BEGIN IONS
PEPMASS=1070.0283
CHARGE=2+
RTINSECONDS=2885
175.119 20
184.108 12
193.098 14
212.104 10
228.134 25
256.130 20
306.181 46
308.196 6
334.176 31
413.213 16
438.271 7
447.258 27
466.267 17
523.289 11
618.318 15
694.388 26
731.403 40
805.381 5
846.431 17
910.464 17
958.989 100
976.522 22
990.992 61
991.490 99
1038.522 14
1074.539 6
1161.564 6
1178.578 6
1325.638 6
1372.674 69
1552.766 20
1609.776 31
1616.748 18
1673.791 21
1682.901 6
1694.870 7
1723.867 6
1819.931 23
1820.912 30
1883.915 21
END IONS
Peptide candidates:
- (cam)-TPPLGPM(ox)PNSDIDLSNLER (medium)
Neutral mass: 2138.042 Da
Fragment annotation:
175.119 → y1
228.134 → a2
256.130 → b2
308.196 → int(PPL)
438.271 → a4
466.267 → b4
523.289 → b5
618.318 → y5
731.403 → y6
846.431 → y7
958.989 → y18-CH4SO^2
990.992 → y18^2
991.490 → y18^2 isotope
1074.539 → y9
1161.564 → y10
1372.674 → y12
1552.766 → y14-CH4SO
1609.776 → y15-CH4SO
1616.748 → y14
1673.791 → y15
1819.931 → y17-CH4SO
1883.915 → y17

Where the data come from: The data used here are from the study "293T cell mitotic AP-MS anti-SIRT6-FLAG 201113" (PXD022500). Sample: Homo sapiens. The sample: strain: HEK293T; material: cells; treatment: paclitaxel (mitotic arrest); time: mitosis; medium: DMEM with 10% fetal bovine serum; extract: anti-FLAG immunoprecipitation, in-gel digest. Enzyme used for proteolysis: trypsin. Fragmentation was carried out by HCD, with Q Exactive HF as the instrument.